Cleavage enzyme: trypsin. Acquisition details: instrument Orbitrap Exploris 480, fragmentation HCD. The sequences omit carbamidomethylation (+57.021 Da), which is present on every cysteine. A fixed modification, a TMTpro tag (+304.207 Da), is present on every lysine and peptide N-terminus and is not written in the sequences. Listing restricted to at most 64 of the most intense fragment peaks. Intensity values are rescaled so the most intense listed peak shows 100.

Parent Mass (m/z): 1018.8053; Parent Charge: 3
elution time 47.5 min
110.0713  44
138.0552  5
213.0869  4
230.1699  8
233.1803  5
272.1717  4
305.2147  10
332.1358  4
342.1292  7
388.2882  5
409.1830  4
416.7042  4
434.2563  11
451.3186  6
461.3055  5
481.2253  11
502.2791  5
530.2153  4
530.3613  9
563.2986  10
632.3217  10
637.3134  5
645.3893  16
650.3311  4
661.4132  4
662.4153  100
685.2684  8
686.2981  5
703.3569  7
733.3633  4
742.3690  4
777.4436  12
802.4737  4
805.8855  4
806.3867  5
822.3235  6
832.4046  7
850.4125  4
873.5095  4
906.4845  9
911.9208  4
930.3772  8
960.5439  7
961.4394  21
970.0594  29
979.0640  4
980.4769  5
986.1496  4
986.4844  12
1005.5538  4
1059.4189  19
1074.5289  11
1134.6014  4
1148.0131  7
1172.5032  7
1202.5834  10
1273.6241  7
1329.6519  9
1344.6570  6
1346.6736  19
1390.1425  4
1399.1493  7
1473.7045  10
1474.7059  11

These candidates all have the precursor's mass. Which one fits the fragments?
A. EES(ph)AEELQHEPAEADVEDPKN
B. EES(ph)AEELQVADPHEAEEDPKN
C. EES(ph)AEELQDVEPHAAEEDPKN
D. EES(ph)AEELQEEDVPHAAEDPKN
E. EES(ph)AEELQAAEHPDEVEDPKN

Option E.

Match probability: 0.99
Labelled peaks:
662.4153: y3
777.4436: y4
906.4845: y5
1005.5538: y6
1134.6014: y7
1346.6736: y9
742.3690: y10²⁺
434.2563: b1
563.2986: b2
930.3772: b5
1059.4189: b6
1172.5032: b7
645.3893: y3-NH3
1329.6519: y9-NH3
733.3633: y10-H2O²⁺
632.3217: b3-H3PO4
703.3569: b4-H3PO4
832.4046: b5-H3PO4
961.4394: b6-H3PO4
1074.5289: b7-H3PO4
1202.5834: b8-H3PO4
1273.6241: b9-H3PO4
1344.6570: b10-H3PO4
1473.7045: b11-H3PO4
805.8855: b12-H3PO4²⁺
911.9208: b14-H3PO4²⁺
1148.0131: b18-H3PO4²⁺
986.1496: precursor-H3PO4³⁺
213.0869: internal PD
342.1292: internal PDE
409.1830: internal AAEH
530.3613: internal PK
685.2684: internal PDEVED
110.0713: H immonium
305.2147: whole tag
806.3867: b12-H3PO4²⁺+i
986.4844: precursor-H3PO4³⁺+i
1474.7059: b11-H3PO4+i